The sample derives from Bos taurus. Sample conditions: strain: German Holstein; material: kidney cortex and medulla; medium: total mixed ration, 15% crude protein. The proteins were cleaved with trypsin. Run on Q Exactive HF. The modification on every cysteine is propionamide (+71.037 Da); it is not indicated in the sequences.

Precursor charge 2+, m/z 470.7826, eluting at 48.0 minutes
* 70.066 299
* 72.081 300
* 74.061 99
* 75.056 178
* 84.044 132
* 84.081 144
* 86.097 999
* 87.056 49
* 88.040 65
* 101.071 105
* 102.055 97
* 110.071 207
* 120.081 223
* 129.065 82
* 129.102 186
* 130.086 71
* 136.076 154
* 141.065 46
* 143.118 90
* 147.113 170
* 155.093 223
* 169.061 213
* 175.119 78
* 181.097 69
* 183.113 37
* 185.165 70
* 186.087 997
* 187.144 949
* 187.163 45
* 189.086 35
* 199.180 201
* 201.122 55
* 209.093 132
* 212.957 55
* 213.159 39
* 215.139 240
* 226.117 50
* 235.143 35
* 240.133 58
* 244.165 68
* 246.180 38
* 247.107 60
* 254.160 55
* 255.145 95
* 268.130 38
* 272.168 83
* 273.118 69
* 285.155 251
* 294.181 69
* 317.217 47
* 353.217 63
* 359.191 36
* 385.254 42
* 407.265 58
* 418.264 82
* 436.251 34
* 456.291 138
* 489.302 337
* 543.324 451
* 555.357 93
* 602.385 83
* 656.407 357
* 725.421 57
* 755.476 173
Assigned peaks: y1 (175.119), y2 (272.168), y3 (385.254), y4 (456.291), y5 (543.324), y6 (656.407), y7 (755.476), b2 (186.087), b3 (285.155), y2-H2O (254.160), y2-NH3 (255.145), b2-NH3 (169.061), b3-NH3 (268.130), internal-LS-H2O (183.113), internal-VL-CO (185.165), internal-LS (201.122), internal-VL (213.159), immonium P (70.066), immonium V (72.081), immonium Q-NH3 (84.044), immonium L/I (86.097), immonium Q (101.071)
Ranked matches:
  GQVLSALPR [very high, 99%]
PTMs: none
Formula: C41H73N13O12
Calculated mass: 939.5502 Da
Cleavages seen: 7 of 8
Taxon: Bos taurus
Stretches of unproven order: G1-Q2